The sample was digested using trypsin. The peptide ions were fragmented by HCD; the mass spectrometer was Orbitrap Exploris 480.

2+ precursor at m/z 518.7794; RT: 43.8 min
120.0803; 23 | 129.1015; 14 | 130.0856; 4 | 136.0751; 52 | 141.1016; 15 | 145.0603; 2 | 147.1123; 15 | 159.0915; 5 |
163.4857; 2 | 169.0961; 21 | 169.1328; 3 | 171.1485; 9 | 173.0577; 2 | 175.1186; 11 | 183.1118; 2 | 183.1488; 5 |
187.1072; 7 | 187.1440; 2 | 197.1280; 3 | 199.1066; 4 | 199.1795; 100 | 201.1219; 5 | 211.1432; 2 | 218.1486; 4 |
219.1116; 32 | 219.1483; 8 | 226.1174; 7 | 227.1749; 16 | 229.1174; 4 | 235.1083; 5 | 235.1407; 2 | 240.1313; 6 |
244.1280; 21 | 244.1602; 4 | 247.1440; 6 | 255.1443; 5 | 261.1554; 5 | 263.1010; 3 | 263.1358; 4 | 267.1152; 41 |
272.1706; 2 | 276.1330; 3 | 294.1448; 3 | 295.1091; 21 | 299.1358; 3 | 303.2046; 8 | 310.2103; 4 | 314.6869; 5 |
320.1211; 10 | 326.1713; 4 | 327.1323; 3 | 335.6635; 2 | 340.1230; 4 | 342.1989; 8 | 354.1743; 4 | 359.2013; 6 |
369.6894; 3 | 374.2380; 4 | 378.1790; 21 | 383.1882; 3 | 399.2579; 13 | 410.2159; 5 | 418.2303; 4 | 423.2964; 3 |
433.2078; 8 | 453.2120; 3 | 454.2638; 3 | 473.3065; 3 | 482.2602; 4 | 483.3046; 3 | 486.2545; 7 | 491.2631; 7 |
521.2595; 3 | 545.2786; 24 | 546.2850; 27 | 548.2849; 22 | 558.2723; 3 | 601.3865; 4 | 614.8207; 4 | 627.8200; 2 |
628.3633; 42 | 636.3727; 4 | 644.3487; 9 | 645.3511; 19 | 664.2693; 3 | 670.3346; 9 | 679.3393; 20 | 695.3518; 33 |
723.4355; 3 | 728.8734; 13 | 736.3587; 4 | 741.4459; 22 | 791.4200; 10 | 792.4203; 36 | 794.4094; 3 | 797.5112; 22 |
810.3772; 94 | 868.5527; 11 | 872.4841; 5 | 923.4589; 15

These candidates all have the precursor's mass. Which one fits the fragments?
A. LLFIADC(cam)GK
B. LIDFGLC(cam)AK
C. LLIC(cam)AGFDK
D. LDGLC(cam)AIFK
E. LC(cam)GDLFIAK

LIDFGLC(cam)AK, labeled B.

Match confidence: confident
Explained peaks:
* 147.1123 = y1
* 218.1486 = y2
* 378.1790 = y3
* 491.2631 = y4
* 548.2849 = y5
* 695.3518 = y6
* 810.3772 = y7
* 923.4589 = y8
* 227.1749 = b2
* 342.1989 = b3
* 546.2850 = b5
* 129.1015 = y1-H2O
* 130.0856 = y1-NH3
* 201.1219 = y2-NH3
* 199.1795 = a2
* 320.1211 = int(DFG)
* 433.2078 = int(IDFG)
* 120.0803 = imm. F